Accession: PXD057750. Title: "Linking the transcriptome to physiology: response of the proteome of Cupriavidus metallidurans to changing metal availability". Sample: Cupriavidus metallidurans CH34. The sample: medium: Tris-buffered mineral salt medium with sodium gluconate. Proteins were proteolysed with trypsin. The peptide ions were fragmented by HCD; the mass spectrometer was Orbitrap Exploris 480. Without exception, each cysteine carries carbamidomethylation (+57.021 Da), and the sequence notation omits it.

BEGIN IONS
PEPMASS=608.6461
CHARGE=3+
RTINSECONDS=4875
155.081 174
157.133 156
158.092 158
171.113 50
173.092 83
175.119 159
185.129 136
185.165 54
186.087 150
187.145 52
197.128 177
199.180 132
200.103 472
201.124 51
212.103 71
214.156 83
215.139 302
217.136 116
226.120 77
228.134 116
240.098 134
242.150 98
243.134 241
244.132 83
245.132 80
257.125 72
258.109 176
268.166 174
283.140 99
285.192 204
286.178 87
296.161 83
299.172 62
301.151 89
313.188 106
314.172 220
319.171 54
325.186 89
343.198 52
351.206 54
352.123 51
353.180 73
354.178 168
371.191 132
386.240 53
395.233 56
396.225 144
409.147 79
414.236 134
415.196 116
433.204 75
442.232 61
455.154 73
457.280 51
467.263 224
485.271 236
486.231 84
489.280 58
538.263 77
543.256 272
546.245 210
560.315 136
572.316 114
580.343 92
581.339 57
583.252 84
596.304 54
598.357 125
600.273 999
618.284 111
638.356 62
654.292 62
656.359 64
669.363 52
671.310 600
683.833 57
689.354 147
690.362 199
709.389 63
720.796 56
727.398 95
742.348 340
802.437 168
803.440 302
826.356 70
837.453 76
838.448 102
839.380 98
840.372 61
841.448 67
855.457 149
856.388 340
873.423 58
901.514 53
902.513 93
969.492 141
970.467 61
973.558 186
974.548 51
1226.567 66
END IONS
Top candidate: AGALTAIEQINAAGGANGN(-nh3)K
Est. probability: 70%
Identified fragments:
  155.081 internal-TA-H2O
  157.133 internal-AL-CO
  158.092 internal-NA-CO
  173.092 internal-TA
  185.129 internal-AL
  186.087 internal-NA
  187.145 internal-LT-CO
  197.128 internal-LT-H2O
  200.103 b3
  214.156 internal-QI-CO
  215.139 internal-LT
  226.120 y2-H2O
  228.134 internal-IN
  240.098 internal-EQ-H2O
  242.150 internal-QI
  243.134 internal-IE
  244.132 y2
  257.125 internal-NAA
  258.109 internal-EQ
  268.166 internal-ALT-H2O
  283.140 y3-H2O
  285.192 a4
  286.178 internal-ALT
  296.161 internal-AIE-H2O
  299.172 internal-INA
  301.151 y3
  313.188 b4
  314.172 internal-AIE
  343.198 internal-GALT
  353.180 internal-IEQ-H2O
  371.191 internal-IEQ
  386.240 a5
  396.225 b5-H2O
  414.236 b5
  415.196 y4
  442.232 internal-AIEQ
  457.280 a6
  467.263 b6-H2O
  485.271 b6
  486.231 y5
  543.256 y6
  580.343 b7-H2O
  583.252 y7-NH3
  598.357 b7
  600.273 y7
  654.292 y8-NH3
  671.310 y8
  709.389 b8-H2O
  727.398 b8
  742.348 y9
  837.453 b9-H2O
  855.457 b9
  856.388 y10
  1226.567 y13